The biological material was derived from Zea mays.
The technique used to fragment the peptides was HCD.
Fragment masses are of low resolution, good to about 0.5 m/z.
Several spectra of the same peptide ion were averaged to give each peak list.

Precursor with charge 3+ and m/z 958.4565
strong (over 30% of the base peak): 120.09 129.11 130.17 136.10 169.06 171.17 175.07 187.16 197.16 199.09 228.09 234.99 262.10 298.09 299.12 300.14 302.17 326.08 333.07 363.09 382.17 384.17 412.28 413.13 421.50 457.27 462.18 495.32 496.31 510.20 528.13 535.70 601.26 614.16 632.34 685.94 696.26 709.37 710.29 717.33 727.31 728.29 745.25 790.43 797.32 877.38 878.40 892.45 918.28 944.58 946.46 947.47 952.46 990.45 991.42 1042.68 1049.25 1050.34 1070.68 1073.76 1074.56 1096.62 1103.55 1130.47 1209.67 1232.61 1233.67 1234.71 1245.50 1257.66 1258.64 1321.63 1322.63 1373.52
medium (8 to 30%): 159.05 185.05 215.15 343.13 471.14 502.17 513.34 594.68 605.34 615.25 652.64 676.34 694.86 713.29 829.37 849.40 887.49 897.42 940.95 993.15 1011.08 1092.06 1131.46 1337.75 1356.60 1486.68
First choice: QTSSDLLPVEM[Oxidation]AVLQDGEFTWFTDK
Probability correct: 99%
Alternatives: none found
Molecular formula: C128H193N29O44S
Calculated monoisotopic mass: 2872.3477 Da
Bonds covered: 11 of 24
Order not fixed by the main ion series: Q1-L7, P8-M11, A12-V13, G17-F19, D24-K25
Peak labels:
- 510.20: y4
- 745.25: b7
- 952.46: parent-H2O^3
- 696.26: y5
- 1245.50: y10
- 120.09: imm. F
- 1130.47: y9
- 363.09: y3
- 1373.52: y11
- 299.12: b3-H2O
- 797.32: y6
- 262.10: y2
- 1486.68: y12
- 1356.60: y11-NH3
- 502.17: b5-NH3
- 159.05: imm. W
- 1131.46: y9 M+1
- 829.37: y14^2